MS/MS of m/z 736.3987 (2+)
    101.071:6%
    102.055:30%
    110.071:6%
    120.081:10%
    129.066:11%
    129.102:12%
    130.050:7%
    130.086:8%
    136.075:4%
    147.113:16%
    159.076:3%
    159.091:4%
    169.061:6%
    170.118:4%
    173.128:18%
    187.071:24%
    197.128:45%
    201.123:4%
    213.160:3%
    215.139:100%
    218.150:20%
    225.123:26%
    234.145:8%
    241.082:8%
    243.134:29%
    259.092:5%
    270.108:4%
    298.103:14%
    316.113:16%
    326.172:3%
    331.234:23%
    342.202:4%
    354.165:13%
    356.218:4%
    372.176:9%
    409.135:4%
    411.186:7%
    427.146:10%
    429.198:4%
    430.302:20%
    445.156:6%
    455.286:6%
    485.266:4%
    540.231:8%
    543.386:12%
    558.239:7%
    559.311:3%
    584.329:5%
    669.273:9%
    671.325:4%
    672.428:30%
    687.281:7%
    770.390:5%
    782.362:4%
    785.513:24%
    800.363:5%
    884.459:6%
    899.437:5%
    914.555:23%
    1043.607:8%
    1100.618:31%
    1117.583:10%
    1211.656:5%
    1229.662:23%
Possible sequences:
1. EIEGEEIEIVLAK, 0.99
Chemical formula: C65H110N14O24 | Theoretical neutral mass: 1470.7817 Da | Mass error: +0.8 ppm | Explained intensity: 76% | Source protein: Heterogeneous nuclear ribonucleoprotein R (HNRNPR, O43390) | Location: 398-410 | Organism: Homo sapiens | Stretches of unproven order: E1-I2
Peaks accounted for: {"102.055": "a1", "129.102": "y1-H2O", "130.086": "y1-NH3", "147.113": "y1", "159.076": "internal EG-CO", "169.061": "internal EG-H2O", "187.071": "internal EG", "201.123": "y2-NH3", "213.160": "internal IV", "215.139": "a2", "218.150": "y2", "225.123": "b2-H2O", "241.082": "internal EE-H2O", "243.134": "b2", "259.092": "internal EE", "298.103": "internal EGE-H2O", "316.113": "internal EGE", "331.234": "y3", "342.202": "internal EIV", "354.165": "b3-H2O", "356.218": "internal IEI", "372.176": "b3", "411.186": "b4-H2O", "429.198": "b4", "430.302": "y4", "445.156": "internal EGEE", "455.286": "internal IEIV", "540.231": "b5-H2O", "543.386": "y5", "558.239": "b5", "669.273": "b6-H2O", "672.428": "y6", "687.281": "b6", "782.362": "b7-H2O", "785.513": "y7", "800.363": "b7", "914.555": "y8", "1100.618": "y10", "1211.656": "y11-H2O", "1229.662": "y11"}

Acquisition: Species sampled: Homo sapiens. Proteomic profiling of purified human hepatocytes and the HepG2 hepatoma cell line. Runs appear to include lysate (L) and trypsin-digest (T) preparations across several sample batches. The digest was prepared with trypsin. Precursors were fragmented using HCD.